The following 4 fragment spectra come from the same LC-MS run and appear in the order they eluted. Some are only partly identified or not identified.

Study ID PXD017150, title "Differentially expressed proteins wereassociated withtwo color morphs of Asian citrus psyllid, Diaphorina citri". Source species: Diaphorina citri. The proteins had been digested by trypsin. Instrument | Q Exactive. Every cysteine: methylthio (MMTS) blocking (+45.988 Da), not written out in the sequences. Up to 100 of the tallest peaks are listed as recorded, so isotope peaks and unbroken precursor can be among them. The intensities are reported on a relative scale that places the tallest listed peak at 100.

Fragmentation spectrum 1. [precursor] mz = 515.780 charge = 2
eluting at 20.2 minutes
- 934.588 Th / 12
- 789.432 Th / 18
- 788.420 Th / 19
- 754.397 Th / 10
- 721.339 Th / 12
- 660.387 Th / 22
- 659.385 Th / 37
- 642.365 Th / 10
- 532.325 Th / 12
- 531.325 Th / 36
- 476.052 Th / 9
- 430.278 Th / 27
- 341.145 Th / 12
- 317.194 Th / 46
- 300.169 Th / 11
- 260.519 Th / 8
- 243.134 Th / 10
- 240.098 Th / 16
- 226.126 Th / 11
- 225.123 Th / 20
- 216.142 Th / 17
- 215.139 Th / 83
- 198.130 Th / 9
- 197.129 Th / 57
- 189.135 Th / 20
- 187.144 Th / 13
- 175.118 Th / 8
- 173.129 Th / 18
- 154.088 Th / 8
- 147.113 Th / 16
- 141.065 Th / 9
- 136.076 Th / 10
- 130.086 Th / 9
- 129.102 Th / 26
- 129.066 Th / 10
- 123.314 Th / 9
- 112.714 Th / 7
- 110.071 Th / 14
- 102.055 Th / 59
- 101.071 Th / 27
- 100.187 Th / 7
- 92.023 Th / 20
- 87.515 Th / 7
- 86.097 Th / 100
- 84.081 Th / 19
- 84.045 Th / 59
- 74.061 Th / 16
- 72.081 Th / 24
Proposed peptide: ELEQTIQR[Methyl] (fairly confident)
Bond coverage: 6 of 7 | Measured neutral mass: 1029.545 Da
Ions assigned: Imm-L/I = 86.097 | a2 = 215.139 | Imm-E-H2O = 84.045 | a1 = 102.055 | y2 = 317.194 | y5 = 659.385 | y4 = 531.325 | y3 = 430.278 | Imm-Q = 101.071 | y5 M+1 = 660.387 | y1 = 189.135 | b2-H2O = 225.123 | y6 = 788.420 | a2 M+1 = 216.142 | Imm-T = 74.061 | y4 M+1 = 532.325 | y2-NH3 = 300.169 | y5-NH3 = 642.365 | b2 = 243.134

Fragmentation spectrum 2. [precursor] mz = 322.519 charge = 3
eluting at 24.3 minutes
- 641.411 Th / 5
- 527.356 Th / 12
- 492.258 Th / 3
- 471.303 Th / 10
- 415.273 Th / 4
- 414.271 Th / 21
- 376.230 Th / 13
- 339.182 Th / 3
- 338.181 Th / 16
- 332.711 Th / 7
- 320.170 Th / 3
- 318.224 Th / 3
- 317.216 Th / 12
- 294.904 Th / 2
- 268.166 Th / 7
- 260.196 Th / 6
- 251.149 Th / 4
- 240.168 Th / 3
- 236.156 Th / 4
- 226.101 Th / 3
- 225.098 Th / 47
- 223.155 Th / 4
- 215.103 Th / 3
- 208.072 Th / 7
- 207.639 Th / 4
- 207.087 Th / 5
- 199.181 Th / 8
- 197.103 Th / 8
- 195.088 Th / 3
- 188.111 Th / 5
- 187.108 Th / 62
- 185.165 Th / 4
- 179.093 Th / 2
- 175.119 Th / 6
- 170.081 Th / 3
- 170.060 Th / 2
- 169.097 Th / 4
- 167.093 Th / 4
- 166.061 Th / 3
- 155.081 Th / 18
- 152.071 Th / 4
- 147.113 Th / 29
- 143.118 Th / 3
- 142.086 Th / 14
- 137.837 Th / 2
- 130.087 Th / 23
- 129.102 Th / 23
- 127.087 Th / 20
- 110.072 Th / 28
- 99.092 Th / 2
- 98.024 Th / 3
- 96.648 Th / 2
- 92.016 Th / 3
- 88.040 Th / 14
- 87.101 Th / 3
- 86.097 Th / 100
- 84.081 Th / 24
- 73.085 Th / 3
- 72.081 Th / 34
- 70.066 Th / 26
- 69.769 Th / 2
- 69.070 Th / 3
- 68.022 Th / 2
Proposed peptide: DVSHLPGIK (confident)
Bond coverage: 7 of 8 | Measured neutral mass: 964.535 Da | Specificity: one end was not made by the enzyme
Ions assigned: Imm-L/I = 86.097 | a2 = 187.108 | int SH = 225.098 | Imm-V = 72.081 | y1 = 147.113 | Imm-H = 110.072 | Imm-P = 70.066 | Imm-K-NH3 = 84.081 | y1-H2O = 129.102 | y1-NH3 = 130.087 | y4 = 414.271 | int PG-CO = 127.087 | int PG = 155.081 | int SHL = 338.181 | a1 = 88.040 | y7^2 = 376.230 | y3 = 317.216 | y5 = 527.356 | int SH-CO = 197.103 | int LPG = 268.166 | y6^2 = 332.711 | y2 = 260.196 | a2 M+1 = 188.111 | int SH-H2O = 207.087 | int HL = 251.149 | y4 M+1 = 415.273 | y4^2 = 207.639 | int HL-CO = 223.155 | b2 = 215.103 | Imm-L/I M+1 = 87.101 | int SHL M+1 = 339.182 | int SH M+1 = 226.101 | Imm-V M+1 = 73.085 | int SHL-H2O = 320.170

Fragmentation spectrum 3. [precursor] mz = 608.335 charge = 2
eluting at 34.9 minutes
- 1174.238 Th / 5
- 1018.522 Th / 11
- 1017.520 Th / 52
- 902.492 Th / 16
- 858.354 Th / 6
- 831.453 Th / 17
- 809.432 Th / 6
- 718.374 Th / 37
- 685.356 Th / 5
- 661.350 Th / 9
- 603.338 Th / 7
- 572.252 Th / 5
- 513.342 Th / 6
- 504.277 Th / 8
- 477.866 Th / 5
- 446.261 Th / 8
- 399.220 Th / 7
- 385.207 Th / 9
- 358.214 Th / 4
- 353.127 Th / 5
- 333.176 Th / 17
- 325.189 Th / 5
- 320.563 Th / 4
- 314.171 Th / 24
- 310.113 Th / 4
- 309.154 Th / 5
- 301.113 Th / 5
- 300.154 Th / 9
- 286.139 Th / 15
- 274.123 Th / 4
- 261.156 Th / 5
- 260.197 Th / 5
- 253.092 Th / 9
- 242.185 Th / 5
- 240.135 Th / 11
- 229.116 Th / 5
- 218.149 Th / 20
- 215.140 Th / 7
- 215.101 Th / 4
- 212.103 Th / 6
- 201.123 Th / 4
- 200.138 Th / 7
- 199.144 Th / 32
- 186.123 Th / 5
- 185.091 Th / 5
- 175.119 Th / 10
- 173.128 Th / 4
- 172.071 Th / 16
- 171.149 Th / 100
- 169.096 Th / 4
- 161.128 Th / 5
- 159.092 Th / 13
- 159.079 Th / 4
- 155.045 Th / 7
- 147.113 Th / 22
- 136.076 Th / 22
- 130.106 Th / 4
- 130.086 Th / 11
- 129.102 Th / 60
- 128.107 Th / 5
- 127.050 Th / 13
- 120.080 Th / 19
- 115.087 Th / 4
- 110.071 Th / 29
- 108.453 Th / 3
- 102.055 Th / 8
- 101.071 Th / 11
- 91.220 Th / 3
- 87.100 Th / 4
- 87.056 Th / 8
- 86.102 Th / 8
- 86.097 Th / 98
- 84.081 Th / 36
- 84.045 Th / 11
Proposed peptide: no reliable match
Measured neutral mass: 1214.655 Da

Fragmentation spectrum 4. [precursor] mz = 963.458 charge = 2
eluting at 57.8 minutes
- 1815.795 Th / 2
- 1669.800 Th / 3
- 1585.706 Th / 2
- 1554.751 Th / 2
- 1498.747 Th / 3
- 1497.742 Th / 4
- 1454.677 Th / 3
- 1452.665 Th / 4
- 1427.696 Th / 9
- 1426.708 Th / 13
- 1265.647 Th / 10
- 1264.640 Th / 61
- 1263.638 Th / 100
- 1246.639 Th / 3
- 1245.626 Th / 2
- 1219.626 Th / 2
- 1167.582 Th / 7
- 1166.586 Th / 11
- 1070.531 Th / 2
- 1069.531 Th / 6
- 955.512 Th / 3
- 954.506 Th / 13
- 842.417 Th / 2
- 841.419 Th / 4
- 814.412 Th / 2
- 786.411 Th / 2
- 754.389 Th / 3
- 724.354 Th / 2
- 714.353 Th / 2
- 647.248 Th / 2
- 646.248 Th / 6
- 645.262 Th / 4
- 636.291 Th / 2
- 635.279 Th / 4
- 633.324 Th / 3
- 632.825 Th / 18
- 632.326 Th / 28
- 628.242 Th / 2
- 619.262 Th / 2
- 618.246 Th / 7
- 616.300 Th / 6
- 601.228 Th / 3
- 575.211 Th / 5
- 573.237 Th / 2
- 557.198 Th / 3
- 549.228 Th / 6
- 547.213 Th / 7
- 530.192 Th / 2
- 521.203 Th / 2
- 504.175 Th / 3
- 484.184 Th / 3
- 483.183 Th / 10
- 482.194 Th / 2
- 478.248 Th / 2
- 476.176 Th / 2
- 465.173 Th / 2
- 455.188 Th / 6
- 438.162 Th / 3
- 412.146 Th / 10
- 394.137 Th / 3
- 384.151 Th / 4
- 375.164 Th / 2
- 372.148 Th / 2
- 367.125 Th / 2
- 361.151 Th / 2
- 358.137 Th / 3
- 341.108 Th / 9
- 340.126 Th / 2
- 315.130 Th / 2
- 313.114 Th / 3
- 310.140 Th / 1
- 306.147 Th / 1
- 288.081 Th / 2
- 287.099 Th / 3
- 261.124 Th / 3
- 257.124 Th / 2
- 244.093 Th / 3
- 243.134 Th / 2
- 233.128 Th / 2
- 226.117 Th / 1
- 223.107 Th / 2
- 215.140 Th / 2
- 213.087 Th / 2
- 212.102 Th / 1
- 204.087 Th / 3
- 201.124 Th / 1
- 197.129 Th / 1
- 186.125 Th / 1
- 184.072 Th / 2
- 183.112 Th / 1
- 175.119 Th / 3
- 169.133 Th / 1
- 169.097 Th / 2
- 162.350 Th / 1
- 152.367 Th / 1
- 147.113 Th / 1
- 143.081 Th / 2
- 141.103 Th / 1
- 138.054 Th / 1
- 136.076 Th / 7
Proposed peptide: AANN[Deamidated]GAYPPDLSYITMAR (fairly confident)
Bond coverage: 13 of 17 | Measured neutral mass: 1924.901 Da
Ions assigned: y11 = 1263.638 | y11 M+1 = 1264.640 | y11^2 = 632.326 | y11^2 M+1 = 632.825 | y12 = 1426.708 | y8 = 954.506 | y10 = 1166.586 | b6-NH3 = 483.183 | y11 M+2 = 1265.647 | b5-NH3 = 412.146 | Imm-Y = 136.076 | y10 M+1 = 1167.582 | b7-NH3 = 646.248 | y9 = 1069.531 | y13 = 1497.742 | b7-H2O = 645.262 | y7 = 841.419 | y1 = 175.119 | y15 = 1669.800 | y11^2 M+2 = 633.324 | y11-H2O M+1 = 1246.639 | int ANN[Deamidated]G = 358.137 | y8 M+1 = 955.512 | int NN[Deamidated]G = 287.099 | int N[Deamidated]GA = 244.093 | b6-NH3 M+1 = 484.184 | y13 M+1 = 1498.747 | y6 = 754.389 | int YP = 261.124 | y11-H2O = 1245.626 | y4 = 478.248 | int YP-CO = 233.128 | y7 M+1 = 842.417 | y14 = 1554.751 | y9 M+1 = 1070.531 | b2 = 143.081 | b6-H2O = 482.194 | b7-NH3 M+1 = 647.248 | int PD = 213.087 | int IT = 215.140 | b3 = 257.124 | b4 = 372.148 | int IT-H2O = 197.129 | int PPD = 310.140 | int LS-H2O = 183.112 | int LS = 201.124